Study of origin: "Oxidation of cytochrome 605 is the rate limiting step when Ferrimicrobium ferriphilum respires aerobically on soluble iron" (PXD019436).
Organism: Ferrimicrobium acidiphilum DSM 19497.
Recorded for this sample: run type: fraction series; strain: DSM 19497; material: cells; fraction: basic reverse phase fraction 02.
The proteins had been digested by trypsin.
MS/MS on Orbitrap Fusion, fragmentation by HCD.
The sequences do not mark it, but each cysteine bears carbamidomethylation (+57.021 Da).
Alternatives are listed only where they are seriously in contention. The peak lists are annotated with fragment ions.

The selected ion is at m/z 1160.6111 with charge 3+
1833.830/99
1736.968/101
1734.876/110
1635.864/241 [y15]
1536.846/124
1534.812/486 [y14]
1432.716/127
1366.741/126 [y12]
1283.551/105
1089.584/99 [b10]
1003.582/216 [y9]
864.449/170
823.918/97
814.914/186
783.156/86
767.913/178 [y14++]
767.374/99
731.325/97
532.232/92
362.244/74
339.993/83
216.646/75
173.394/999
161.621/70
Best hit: LALGYTLDEINNDITVVTPASFEPALDYVVVK (60%)